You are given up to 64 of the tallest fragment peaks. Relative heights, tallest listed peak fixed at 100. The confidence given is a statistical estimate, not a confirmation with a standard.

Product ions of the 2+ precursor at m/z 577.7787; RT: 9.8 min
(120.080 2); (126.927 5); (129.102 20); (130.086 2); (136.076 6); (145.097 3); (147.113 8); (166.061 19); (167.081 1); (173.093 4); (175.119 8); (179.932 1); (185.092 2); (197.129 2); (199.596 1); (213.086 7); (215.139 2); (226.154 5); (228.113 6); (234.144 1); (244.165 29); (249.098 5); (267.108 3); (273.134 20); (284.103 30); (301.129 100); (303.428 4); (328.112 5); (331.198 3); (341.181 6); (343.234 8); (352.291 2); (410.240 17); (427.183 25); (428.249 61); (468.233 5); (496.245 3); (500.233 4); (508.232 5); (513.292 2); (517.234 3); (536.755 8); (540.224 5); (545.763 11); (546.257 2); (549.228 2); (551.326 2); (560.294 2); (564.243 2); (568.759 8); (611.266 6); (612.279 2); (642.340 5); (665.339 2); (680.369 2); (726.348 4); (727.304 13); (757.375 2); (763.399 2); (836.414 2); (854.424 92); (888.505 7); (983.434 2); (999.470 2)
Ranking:
1. YHPDVDPSPK (confidence 99%)
Modifications: none | Elemental formula: C52H75N13O17 | Calculated monoisotopic mass: 1153.5404 Da | Bonds covered: 9 of 9 | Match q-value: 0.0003 | Measured neutral mass: 1153.543 Da
Peak identities: y1-H2O+ at 129.10; y1-NH3+ at 130.09; imm. Y at 136.08; y1+ at 147.11; PS-H2O internal at 167.08; PS internal at 185.09; PD internal at 213.09; y2-H2O+ at 226.15; y2+ at 244.17; a2+ at 273.13; b2+ at 301.13; y3+ at 331.20; y4-H2O+ at 410.24; PDVD internal at 427.18; y4+ at 428.25; y9++ at 496.25; PDVDPS internal at 611.27; b5+ at 612.28; y6+ at 642.34; b6+ at 727.30; y7+ at 757.38; y8-H2O+ at 836.41; y8+ at 854.42

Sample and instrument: Protein digestion was performed with trypsin. MS2 fragmentation method: HCD.